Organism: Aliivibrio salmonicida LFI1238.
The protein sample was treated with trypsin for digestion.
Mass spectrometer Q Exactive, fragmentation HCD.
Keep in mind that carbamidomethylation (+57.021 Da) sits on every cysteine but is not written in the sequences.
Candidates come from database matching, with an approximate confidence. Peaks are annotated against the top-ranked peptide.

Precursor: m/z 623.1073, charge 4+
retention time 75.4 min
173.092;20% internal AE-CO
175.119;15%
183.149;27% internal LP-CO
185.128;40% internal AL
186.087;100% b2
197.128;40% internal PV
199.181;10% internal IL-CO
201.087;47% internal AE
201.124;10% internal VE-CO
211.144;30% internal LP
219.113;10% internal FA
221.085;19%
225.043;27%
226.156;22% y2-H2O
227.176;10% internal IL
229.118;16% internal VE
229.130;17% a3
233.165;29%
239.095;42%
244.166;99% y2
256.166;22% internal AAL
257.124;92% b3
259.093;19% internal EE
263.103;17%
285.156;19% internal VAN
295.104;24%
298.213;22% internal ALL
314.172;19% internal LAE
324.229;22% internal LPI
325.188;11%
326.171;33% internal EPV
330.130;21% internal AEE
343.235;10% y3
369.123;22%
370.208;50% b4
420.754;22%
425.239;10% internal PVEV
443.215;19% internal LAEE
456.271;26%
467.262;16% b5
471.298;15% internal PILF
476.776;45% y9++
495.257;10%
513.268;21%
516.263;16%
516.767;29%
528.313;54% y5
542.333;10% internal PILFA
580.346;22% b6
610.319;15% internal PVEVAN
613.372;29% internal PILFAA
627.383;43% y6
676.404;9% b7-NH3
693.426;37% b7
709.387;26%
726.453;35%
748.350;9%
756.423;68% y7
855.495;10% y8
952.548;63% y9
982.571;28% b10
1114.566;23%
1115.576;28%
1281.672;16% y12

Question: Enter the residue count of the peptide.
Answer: 24 amino acid residues.

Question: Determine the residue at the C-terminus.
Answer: Lysine (K)

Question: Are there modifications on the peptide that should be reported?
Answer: The answer is no.

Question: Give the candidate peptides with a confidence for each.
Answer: NAALPILFAALLAEEPVEVANVPK (high)